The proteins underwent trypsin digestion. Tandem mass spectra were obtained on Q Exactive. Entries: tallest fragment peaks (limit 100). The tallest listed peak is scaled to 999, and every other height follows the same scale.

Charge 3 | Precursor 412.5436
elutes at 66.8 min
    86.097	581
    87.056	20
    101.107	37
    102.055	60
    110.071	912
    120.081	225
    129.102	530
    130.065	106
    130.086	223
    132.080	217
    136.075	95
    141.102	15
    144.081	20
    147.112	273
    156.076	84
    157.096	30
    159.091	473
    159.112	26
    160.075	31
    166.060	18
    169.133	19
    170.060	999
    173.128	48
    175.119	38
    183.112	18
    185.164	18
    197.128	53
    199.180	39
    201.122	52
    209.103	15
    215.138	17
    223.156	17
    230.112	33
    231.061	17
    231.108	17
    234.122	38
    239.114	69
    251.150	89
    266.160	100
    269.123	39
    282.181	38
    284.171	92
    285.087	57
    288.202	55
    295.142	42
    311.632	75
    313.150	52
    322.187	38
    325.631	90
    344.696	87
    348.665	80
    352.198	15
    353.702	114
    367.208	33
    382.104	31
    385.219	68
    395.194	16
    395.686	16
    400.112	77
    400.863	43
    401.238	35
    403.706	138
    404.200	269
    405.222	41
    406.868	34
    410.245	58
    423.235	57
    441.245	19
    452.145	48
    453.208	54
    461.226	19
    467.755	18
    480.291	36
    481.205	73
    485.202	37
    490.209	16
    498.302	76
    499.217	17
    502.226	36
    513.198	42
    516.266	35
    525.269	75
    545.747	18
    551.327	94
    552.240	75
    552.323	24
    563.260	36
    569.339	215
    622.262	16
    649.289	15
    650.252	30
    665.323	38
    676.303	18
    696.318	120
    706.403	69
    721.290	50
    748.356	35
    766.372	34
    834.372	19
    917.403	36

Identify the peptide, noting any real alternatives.
WDDLHALTHK
Probability: 99%
Not ruled out: -

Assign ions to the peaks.
86.097 L/I immonium
101.107 K immonium
110.071 H immonium
129.102 y1-H2O
130.086 y1-NH3
147.112 y1
159.091 W immonium
197.128 internal LT-H2O
209.103 internal HA
215.138 internal LT
223.156 internal LH-CO
231.061 internal DD
239.114 internal TH
251.150 internal LH
266.160 y2-H2O
284.171 y2
322.187 internal LHA
344.696 y6-H2O(2+)
352.198 internal LTH
353.702 y6(2+)
367.208 y3-H2O
385.219 y3
401.238 y7-H2O(2+)
406.868 precursor-NH3(3+)
410.245 y7(2+)
423.235 internal HALT
467.755 y8(2+)
480.291 y4-H2O
481.205 internal DDLH
498.302 y4
516.266 y9-H2O(2+)
525.269 y9(2+)
551.327 y5-H2O
569.339 y5
706.403 y6

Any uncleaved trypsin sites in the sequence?
No missed cleavages.

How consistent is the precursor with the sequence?
Referenced to the computed m/z of 412.5438, the error is -0.4 ppm.